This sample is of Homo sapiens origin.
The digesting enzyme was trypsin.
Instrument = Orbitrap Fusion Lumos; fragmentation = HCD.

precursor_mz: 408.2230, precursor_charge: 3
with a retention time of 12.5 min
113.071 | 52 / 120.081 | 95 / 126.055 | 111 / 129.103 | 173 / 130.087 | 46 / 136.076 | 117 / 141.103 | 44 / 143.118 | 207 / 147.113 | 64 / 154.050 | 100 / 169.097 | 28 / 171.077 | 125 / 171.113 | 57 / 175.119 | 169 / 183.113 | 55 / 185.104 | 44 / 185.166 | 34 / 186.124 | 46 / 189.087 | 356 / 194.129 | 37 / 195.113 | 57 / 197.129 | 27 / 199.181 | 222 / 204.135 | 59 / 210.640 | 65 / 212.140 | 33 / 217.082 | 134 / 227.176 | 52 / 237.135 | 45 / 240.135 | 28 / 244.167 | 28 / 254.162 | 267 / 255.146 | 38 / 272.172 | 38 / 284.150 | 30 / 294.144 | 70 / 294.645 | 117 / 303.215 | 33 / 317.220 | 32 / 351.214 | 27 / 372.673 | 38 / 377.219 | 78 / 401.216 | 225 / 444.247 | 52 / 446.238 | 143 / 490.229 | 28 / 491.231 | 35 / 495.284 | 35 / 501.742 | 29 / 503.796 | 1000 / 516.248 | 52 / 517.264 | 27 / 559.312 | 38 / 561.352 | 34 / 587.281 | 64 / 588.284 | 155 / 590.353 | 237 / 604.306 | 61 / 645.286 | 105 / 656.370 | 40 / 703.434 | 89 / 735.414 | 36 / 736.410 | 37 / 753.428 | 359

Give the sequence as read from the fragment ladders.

A neutral mass of 1221.647 Da follows from the precursor at m/z 408.2230 with charge 3+.

Reading the y ions from the C-terminus, with water plus a proton (19.018) as the start:
y1 175.119: +156.101 = R
y2 272.172: +97.053 = P
y4 446.238: +174.066 = a mass that would fit S + S
y5 559.312: +113.074 = L/I
y6 656.370: +97.058 = P
y7 753.428: +97.058 = P
Going from the last y ion to the whole peptide (MH+): 469.23 = residues not identified by this step

Result: [469.23]PPL[174.066]PR, incomplete where a mass is shown. Each L may be isoleucine.

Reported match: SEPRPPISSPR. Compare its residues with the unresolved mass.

Gap 469.23 -> SEPR (469.228)
Gap 174.066 -> SS (174.064)
Whole peptide: calculated 1221.647 Da, measured 1221.647.

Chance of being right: 99%
Annotation: 175.119 is y1+; 189.087 is a2+; 217.082 is b2+; 254.162 is y2-H2O+; 255.146 is y2-NH3+; 272.172 is y2+; 284.150 is b5++; 351.214 is int(PRP); 377.219 is y7++; 446.238 is y4+; 495.284 is y9-NH3++; 503.796 is y9++; 559.312 is y5+; 561.352 is int(PRPPI); 656.370 is y6+; 735.414 is y7-H2O+; 736.410 is y7-NH3+; 753.428 is y7+